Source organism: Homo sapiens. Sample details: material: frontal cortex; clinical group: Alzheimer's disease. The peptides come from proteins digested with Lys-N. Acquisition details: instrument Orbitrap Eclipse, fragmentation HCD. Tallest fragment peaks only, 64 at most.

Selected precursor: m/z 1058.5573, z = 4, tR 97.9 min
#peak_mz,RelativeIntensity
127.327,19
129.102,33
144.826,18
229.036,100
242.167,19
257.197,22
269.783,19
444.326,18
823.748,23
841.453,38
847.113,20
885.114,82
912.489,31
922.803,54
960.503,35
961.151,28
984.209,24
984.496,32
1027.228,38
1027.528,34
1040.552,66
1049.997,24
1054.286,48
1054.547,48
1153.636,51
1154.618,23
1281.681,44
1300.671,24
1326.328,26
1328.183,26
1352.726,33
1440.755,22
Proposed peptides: {"KKVQSLQDEVAFLRSNHEEEVADLLAQIQASHITVER": "90%"}
Molecular formula: C183H300N54O61 | Calculated mass: 4230.2033 Da | Precursor mass error: -0.8 ppm | Bonds covered: 9 of 36 | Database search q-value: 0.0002 | Measured neutral mass: 4230.200 Da
Fragment matches: b2++ 129.102; b2 257.197; y7 841.453; b23+++ 885.114; y8 912.489; b24+++ 922.803; b25+++ 960.503; y9 1040.552; y10 1153.636; y11 1281.681; y12 1352.726